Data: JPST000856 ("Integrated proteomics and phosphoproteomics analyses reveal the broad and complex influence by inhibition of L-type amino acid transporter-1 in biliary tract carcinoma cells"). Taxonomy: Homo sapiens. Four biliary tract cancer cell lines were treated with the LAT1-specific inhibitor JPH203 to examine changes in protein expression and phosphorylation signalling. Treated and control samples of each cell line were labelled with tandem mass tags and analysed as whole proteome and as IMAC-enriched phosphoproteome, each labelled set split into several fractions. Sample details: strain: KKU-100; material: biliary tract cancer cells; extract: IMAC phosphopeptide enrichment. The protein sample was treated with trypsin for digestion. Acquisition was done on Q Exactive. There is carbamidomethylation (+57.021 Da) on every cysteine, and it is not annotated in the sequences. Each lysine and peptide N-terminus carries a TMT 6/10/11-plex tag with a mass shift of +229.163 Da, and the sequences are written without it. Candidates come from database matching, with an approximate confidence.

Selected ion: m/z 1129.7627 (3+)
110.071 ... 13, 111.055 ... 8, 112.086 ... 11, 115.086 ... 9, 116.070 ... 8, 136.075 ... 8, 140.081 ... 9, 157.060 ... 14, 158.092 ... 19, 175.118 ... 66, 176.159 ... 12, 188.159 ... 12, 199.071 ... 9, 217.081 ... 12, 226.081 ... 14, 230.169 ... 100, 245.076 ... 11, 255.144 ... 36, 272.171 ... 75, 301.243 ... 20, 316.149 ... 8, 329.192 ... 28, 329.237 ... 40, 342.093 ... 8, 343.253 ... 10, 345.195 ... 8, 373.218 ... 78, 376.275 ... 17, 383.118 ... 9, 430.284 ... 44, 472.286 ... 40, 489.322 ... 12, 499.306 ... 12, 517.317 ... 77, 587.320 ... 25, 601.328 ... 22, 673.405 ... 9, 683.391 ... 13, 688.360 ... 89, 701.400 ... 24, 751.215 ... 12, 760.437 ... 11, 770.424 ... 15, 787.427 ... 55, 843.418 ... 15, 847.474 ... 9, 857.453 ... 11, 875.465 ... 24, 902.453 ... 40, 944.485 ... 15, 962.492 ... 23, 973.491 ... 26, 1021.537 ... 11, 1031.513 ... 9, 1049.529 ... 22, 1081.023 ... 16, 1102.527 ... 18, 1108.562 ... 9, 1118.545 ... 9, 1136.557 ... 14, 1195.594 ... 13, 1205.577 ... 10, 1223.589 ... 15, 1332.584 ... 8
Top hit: VTSPSSSSSSSSS(ph)DS(ph)ES(ph)DDEADVSEVTPR 40%; else VTSPSSSSSSSS(ph)SDS(ph)ES(ph)DDEADVSEVTPR 20%; else VTSPSSSSSSSS(ph)S(ph)DSES(ph)DDEADVSEVTPR 20%; else VTSPSSSSSSSS(ph)S(ph)DS(ph)ESDDEADVSEVTPR 10%
Too few site-determining ions to place the modification firmly.
Protein: Isoform 2 of NADH dehydrogenase [ubiquinone] flavoprotein 3, mitochondrial (NDUFV3, P56181-2); Taxon: Homo sapiens; Observed mass: 3386.266 Da
Assigned peaks for the first candidate: {"y1 +R": 175.118, "y2 +P": 272.171, "y3 +T": 373.218, "y4 +V": 472.286, "y5 +E": 601.328, "y6 +S": 688.360, "y7 +V": 787.427, "y8 +D": 902.453, "y9 +A": 973.491, "y10 +E": 1102.527, "y12 +DD": 1332.584, "b1 +V": 329.237, "b2 +T": 430.284, "b3 +S": 517.317, "b5 +PS": 701.400, "b7 +SS": 875.465, "b8 +S": 962.492, "b9 +S": 1049.529, "b10 +S": 1136.557, "b11 +S": 1223.589, "y1-NH3": 158.092, "y2-NH3": 255.144, "b3-H2O": 499.306, "b5-H2O": 683.391, "b6-H2O": 770.424, "b7-H2O": 857.453, "b8-H2O": 944.485, "b9-H2O": 1031.513, "b10-H2O": 1118.545, "b11-H2O": 1205.577, "a1": 301.243, "a3": 489.322, "a5": 673.405, "a7": 847.474, "a9": 1021.537, "a10": 1108.562, "a11": 1195.594, "int(SE-H2O)": 199.071, "int(SE)": 217.081, "int(DE)": 245.076, "int(VSE)": 316.149, "imm. R-NH3": 112.086, "intact tag": 230.169}